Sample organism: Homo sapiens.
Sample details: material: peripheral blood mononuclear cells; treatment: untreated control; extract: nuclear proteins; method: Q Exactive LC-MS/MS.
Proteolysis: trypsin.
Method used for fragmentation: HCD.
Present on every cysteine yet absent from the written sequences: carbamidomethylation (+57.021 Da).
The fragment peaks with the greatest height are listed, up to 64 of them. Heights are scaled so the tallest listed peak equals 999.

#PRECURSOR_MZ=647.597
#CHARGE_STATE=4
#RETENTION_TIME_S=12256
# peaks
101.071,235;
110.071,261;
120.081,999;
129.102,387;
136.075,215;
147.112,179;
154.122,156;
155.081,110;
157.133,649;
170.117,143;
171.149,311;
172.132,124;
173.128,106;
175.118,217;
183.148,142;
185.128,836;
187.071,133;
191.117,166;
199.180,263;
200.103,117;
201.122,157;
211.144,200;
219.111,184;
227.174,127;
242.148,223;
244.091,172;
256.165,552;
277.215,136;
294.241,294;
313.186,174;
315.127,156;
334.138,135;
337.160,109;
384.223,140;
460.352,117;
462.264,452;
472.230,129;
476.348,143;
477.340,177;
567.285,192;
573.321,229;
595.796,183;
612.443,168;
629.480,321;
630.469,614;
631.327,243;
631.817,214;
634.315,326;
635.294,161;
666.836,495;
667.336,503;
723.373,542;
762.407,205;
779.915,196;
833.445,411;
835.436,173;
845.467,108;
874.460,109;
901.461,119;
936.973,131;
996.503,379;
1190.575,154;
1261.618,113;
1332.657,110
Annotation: 175.118 [y1], 462.264 [y4], 634.315 [y6], 762.407 [y7], 833.445 [y8], 996.503 [y9], 567.285 [y10++], 1190.575 [y11], 595.796 [y11++], 1261.618 [y12], 1332.657 [y13], 666.836 [y13++], 723.373 [y14++], 779.915 [y15++], 936.973 [y18++], 185.128 [b2], 256.165 [b3], 901.461 [b9], 835.436 [y16-NH3++], 157.133 [a2], 173.128 [int. IS-CO], 187.071 [int. AD], 191.117 [int. AF-CO], 199.180 [int. LI-CO], 200.103 [int. QA], 201.122 [int. IS], 219.111 [int. AF], 227.174 [int. LI], 242.148 [int. LQ], 244.091 [int. DQ], 313.186 [int. ALQ], 315.127 [int. ADQ], 334.138 [int. FAD], 337.160 [int. AAGH], 384.223 [int. AALQ], 101.071 [imm(Q)], 110.071 [imm(H)], 120.081 [imm(F)], 136.075 [imm(Y)], 667.336 [y13++ isotope]
Interpretation: IAALQAFADQLIAAGHYAKGDISSR, probability 99%
Explained intensity: 69%
Backbone bonds with an ion: 16 of 24